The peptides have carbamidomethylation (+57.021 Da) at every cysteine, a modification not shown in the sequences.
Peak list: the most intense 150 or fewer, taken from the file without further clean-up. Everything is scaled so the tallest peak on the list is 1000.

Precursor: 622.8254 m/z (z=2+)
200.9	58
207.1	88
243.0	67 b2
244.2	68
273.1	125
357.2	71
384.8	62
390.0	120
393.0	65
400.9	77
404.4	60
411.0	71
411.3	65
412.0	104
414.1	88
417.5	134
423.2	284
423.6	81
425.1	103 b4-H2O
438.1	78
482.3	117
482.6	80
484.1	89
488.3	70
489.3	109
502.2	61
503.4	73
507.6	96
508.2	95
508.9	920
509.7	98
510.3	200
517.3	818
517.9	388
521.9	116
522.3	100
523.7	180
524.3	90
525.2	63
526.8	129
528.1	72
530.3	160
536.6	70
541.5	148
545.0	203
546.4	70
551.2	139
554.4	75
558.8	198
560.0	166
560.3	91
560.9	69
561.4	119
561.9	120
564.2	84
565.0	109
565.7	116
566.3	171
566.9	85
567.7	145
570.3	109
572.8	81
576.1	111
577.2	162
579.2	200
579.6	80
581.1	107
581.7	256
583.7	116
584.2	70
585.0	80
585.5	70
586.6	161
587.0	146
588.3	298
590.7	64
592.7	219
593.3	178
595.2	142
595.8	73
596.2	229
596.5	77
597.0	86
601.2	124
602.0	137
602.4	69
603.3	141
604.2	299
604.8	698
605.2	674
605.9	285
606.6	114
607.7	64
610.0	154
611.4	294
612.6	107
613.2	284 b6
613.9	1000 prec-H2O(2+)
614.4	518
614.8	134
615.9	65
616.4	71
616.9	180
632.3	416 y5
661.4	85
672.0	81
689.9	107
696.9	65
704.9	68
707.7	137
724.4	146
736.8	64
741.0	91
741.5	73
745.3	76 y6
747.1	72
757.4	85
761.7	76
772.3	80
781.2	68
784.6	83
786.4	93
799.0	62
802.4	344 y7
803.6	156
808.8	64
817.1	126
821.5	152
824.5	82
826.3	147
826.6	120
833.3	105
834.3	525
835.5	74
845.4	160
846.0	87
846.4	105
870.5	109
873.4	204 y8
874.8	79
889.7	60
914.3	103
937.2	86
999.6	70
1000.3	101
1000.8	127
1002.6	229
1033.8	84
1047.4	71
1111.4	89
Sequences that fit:
  EIEAGIELNEK (near certain)
Molecular formula: C53H89N13O21 | Error: +5.3 ppm | Share of listed intensity explained: 11% | Backbone bonds with an ion: 5 of 10 | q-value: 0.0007 | Measured neutral mass: 1243.636 Da

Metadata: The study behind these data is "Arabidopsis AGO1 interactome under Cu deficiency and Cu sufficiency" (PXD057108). Material from Arabidopsis thaliana was analysed. Recorded for this sample: strain: Col-0; material: seedlings; time: 12 days growth; extract: Strep-Tactin affinity purification of TST-AGO1 complexes. Digestion: trypsin. These are CID spectra acquired on Orbitrap Fusion. MS2 resolution: low (0.5 m/z tolerance).